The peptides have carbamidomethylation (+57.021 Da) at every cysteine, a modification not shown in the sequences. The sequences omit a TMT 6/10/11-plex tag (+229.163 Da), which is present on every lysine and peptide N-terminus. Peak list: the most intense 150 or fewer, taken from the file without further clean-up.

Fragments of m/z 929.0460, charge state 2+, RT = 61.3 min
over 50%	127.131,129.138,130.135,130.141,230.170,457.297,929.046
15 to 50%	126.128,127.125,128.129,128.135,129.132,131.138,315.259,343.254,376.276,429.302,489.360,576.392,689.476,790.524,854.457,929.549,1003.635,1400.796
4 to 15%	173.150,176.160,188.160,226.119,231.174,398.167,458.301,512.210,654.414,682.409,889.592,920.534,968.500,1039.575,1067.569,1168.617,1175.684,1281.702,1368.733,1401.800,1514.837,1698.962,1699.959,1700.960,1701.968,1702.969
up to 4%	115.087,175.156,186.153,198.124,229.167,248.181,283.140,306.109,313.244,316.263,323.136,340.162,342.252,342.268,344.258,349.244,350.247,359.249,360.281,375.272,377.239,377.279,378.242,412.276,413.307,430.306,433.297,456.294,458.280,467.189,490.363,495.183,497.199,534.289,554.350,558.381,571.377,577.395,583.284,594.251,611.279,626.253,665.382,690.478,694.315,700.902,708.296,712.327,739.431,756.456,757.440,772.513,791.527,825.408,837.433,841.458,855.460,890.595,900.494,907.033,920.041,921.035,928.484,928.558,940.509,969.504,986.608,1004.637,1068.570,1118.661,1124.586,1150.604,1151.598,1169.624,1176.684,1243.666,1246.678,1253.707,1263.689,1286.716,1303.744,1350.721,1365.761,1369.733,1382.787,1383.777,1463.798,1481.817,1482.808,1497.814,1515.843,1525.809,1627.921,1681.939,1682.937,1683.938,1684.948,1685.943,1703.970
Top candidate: LNPQGDNVTLSLK, confident
Modifications: only the fixed ones; Molecular formula: C76[13C]8H143N19[15N]2O25; Theoretical neutral mass: 1856.0773 Da; Precursor error: +0.1 ppm; Explained intensity: 89%; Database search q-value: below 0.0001; Protein: Photosystem II extrinsic protein V (psbV, Q31LM9); Residues: 42-54; Species: Synechococcus elongatus; Precursor neutral mass: 1856.077 Da; Order not shown by the fragments: none
Assignments:
126.128: reporter ion
127.125: reporter ion
127.131: reporter ion
128.129: reporter ion
128.135: reporter ion
129.132: reporter ion
129.138: reporter ion
130.135: reporter ion
130.141: reporter ion
131.138: reporter ion
198.124: internal PQ-CO
226.119: internal PQ
230.170: intact tag
231.174: intact tag iso1
283.140: internal PQG
315.259: a1
316.263: a1 iso1
340.162: internal NPQ
343.254: b1
344.258: b1 iso1
359.249: y1-NH3
376.276: y1
377.279: y1 iso1
398.167: internal PQGD
429.302: a2
430.306: a2 iso1
457.297: b2
458.301: b2 iso1
489.360: y2
490.363: y2 iso1
512.210: internal PQGDN
554.350: b3
558.381: y3-H2O
576.392: y3
577.395: y3 iso1
611.279: internal PQGDNV
654.414: a4
665.382: b4-NH3
682.409: b4
689.476: y4
690.478: y4 iso1
700.902: y11++
739.431: b5
772.513: y5-H2O
790.524: y5
791.527: y5 iso1
837.433: b6-NH3
854.457: b6
855.460: b6 iso1
889.592: y6
890.595: y6 iso1
920.041: precursor-H2O++
920.534: precursor-NH3++
921.035: precursor-NH3++ iso1
929.046: precursor++
929.549: precursor++ iso1
940.509: a7
968.500: b7
969.504: b7 iso1
986.608: y7-NH3
1003.635: y7
1004.637: y7 iso1
1039.575: a8
1067.569: b8
1068.570: b8 iso1
1118.661: y8
1150.604: b9-H2O
1151.598: b9-H2O iso1
1168.617: b9
1169.624: b9 iso1
1175.684: y9
1176.684: y9 iso1
1253.707: a10
1263.689: b10-H2O
1281.702: b10
1286.716: y10-NH3
1303.744: y10
1350.721: b11-H2O
1368.733: b11
1369.733: b11 iso1
1382.787: y11-H2O
1383.777: y11-NH3
1400.796: y11
1401.800: y11 iso1
1463.798: b12-H2O
1481.817: b12
1482.808: b12 iso1
1497.814: y12-NH3
1514.837: y12
1515.843: y12 iso1

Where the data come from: Biological source: Synechococcus elongatus PCC 7942 = FACHB-805. Sample details: strain: PCC 7942. Digested with trypsin. These spectra were measured on Q Exactive HF.